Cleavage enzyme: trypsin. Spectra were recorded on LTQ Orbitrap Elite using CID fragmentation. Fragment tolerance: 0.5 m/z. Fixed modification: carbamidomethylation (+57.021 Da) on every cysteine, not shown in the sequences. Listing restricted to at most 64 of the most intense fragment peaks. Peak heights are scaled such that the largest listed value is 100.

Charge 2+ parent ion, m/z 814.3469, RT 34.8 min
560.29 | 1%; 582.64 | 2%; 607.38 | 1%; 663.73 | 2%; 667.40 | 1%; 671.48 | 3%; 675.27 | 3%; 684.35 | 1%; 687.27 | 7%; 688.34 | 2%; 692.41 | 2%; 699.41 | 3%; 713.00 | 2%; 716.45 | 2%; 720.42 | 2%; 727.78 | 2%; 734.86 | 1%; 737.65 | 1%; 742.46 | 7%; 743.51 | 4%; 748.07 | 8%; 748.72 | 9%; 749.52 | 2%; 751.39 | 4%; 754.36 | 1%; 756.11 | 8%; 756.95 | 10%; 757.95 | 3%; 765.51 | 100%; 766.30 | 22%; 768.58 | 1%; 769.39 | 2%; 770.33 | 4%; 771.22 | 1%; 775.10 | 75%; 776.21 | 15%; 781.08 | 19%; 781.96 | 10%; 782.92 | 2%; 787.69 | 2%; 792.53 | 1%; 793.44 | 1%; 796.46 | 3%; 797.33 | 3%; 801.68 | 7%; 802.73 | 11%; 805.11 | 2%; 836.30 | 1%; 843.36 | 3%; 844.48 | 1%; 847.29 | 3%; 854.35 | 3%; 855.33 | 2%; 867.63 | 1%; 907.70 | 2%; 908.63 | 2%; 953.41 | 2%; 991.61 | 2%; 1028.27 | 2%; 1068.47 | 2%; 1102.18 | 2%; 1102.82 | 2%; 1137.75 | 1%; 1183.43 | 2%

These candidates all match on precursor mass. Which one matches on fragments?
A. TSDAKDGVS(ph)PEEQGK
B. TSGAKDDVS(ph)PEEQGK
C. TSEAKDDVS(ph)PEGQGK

Answer: B
Matched b and y ions: 6 for A, 9 for B and 3 for C.

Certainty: 99%
Interpreted peaks:
ion	m/z
b13-H3PO4 2+	663.73
y13-H3PO4 2+	671.48
b7	675.27
y6	687.27
y6 M+1	688.34
y13 2+	720.42
y7-H3PO4 or b8-H2O	756.11
precursor-H3PO4 2+	765.51
b9-H3PO4	843.36
b9-H3PO4 M+1	844.48
y7	854.35
y8	953.41